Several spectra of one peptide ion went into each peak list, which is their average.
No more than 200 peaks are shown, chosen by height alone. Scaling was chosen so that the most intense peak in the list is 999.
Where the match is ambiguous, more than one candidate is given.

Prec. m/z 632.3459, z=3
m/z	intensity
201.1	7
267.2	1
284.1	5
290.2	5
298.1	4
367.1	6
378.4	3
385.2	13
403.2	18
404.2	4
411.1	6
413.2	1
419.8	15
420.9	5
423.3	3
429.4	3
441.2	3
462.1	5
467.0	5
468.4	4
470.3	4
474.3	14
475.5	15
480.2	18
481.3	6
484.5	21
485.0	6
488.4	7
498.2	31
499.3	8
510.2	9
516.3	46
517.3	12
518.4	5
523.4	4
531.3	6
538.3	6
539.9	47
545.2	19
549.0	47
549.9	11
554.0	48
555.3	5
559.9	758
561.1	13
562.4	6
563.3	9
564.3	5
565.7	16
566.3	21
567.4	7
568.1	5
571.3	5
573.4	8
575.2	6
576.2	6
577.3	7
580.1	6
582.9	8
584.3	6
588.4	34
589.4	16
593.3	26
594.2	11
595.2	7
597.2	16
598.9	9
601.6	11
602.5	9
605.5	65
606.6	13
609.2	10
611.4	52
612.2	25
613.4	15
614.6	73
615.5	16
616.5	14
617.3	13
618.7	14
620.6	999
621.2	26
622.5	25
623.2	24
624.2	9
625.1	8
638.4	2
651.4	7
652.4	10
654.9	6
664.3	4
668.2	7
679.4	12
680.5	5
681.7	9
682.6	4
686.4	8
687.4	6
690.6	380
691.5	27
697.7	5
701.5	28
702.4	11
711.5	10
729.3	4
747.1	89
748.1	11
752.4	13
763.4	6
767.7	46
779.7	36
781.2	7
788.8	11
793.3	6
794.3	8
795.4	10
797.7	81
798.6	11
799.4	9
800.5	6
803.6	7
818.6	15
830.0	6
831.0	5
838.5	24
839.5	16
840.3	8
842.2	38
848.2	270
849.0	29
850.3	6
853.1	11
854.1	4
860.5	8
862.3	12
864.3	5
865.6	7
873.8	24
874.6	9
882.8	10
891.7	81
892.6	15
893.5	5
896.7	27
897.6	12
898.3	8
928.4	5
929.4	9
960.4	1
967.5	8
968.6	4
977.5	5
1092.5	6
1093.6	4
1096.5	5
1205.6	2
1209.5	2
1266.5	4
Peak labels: y5 = 588.4; y6 = 701.5; y7 = 838.5; y8^2 = 484.5; y9^2 = 549.0; y10^2 = 605.5; y12^2 = 690.6; y14^2 = 797.7; y15^2 = 848.2; y16^2 = 891.7; b5 = 516.3; y9-H2O^2 = 539.9; y15-H2O^3 = 559.9; b6-H2O = 611.4; y13^2 or b14^2 = 747.1; b5 isotope = 517.3; y5 isotope = 589.4; y6 isotope = 702.4; y7 isotope = 839.5
Rank 1: ISTTLIGLEEHLNALDR
Match probability: 0.99
PTMs: none; Calculated monoisotopic mass: 1894.0160 Da; Intensity explained: 45%; Bond coverage: 10 of 16; Protein: Triokinase/FMN cyclase (Tkfc, Q4KLZ6)

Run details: The sample was taken from Rattus norvegicus. Fragmentation: CID. Fragments were measured at unit resolution, so match them within 0.5 m/z.